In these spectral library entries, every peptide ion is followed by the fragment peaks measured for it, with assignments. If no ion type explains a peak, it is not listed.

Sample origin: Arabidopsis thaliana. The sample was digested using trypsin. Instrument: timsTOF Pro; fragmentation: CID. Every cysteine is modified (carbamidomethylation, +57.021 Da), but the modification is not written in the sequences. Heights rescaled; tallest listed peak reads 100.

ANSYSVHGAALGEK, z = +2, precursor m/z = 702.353
273.122	2 (b3)
333.184	4 (y3)
446.269	2 (y4)
505.202	2 (b5-H2O)
517.307	3 (y5)
523.229	2 (b5)
566.302	3 (y11++)
609.816	10 (y12++)
620.797	2 (b13-NH3++)
627.362	2 (y7-H2O)
645.368	11 (y7)
759.350	5 (b7)
782.427	19 (y8)
816.379	4 (b8)
968.525	15 (y10)
1332.680	8 (y13)
1403.706	100 (parent)
Assignment confidence: 99%

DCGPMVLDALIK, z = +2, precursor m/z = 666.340
373.288	10 (y3)
444.320	12 (y4)
500.308	58 (y9++)
528.805	9 (y10++)
543.173	17 (b5-H2O)
559.354	42 (y5)
608.836	18 (y11++)
657.334	14 (parent-H2O++)
657.847	10 (parent-NH3++)
672.439	51 (y6)
771.507	39 (y7)
902.549	24 (y8)
999.596	36 (y9)
1056.632	100 (y10)
Assignment confidence: 99%

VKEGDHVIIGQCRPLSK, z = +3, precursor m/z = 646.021
444.289	1 (y4)
529.271	2 (b5)
666.335	4 (b6)
704.405	2 (y12++)
760.431	2 (y6)
878.489	5 (b8)
945.510	7 (y8)
1058.595	6 (y9)
1171.690	2 (y10)
1579.866	6 (y14)
1690.901	4 (y15-H2O)
1708.909	16 (y15)
1819.974	3 (y16-NH3)
1837.007	23 (y16)
1936.068	100 (parent)
Assignment confidence: 99%

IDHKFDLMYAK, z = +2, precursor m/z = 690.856
348.172	5 (b3-H2O)
366.183	4 (b3)
476.267	5 (b4-H2O)
494.279	3 (b4)
568.288	6 (y9-NH3++)
576.805	11 (y9++)
582.288	3 (b9++)
625.354	7 (y5)
634.322	7 (y10++)
641.349	4 (b5)
681.856	10 (parent-H2O++)
740.379	4 (y6)
869.474	6 (b7)
887.448	18 (y7)
1000.502	6 (b8)
1015.544	16 (y8)
1152.607	23 (y9)
1249.636	10 (y10-H2O)
1267.633	16 (y10)
1380.717	100 (parent)
Assignment confidence: 99%